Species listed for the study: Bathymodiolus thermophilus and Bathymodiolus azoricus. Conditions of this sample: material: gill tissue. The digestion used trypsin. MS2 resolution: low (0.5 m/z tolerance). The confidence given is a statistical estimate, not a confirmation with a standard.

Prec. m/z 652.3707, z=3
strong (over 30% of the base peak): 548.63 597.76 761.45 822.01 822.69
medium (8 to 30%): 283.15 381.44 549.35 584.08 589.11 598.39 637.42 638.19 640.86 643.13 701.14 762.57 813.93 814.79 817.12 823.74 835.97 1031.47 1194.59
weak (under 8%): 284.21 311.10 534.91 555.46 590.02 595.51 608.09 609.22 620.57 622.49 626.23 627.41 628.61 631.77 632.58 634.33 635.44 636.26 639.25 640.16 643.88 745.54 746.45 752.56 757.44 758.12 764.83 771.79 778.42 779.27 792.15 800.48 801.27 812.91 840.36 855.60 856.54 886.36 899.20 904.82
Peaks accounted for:
y5++	283.15
b4-H2O	311.10
y7++	381.44
b6	555.46
y10++	584.08
b11++	597.76
b12-H2O++	637.42
y12++	701.14
b14++	752.56
y13++	757.44
y7	761.45
y7 iso1	762.57
y14++	813.93
y16++	899.20
b10	1031.47
b11	1194.59
Ranked matches: {"ASGLLLSFNKYPVLYAAK": "99%"}
Mods: none
Elemental formula: C94H147N21O24
Calculated monoisotopic mass: 1954.0928 Da
Bond coverage: 9 of 17
Order not shown by the fragments: A1-S2, G3-L4, S7-F8, N9-K10, P12-V13, Y15-K18